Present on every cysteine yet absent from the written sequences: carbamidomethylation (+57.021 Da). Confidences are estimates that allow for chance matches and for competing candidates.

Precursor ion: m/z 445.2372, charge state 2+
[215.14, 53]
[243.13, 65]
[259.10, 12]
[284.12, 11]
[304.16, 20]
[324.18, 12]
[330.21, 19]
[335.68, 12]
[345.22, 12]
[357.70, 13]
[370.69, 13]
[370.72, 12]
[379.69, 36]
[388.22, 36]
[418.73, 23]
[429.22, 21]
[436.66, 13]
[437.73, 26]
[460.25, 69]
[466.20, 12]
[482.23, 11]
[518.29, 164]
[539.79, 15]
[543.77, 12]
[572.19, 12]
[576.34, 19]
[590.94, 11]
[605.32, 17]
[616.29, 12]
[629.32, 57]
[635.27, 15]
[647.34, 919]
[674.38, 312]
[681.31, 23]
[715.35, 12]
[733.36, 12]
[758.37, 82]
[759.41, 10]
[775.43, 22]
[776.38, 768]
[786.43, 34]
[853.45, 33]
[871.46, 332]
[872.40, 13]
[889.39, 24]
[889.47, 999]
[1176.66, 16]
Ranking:
1. NTK[hydroxyisobutyryl]DAVR	uncertain
2. LETEIER	outside chance
More than one sequence is compatible with the scan.
Ions assigned (first sequence): y3 (345.22), y6^2 (388.22), y4 (460.25), b5 (616.29), y5 (674.38), b6 (715.35), y6 (775.43), precursor (889.47)

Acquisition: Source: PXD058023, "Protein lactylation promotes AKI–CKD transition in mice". Species: Mus musculus. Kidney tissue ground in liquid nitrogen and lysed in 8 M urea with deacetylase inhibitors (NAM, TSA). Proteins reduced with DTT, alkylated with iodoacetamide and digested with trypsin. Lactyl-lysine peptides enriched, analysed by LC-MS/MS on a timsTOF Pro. The peptides come from proteins digested with trypsin. What were the spectra measured on? timsTOF Pro. Note that fragments of known charge are reported as if singly charged.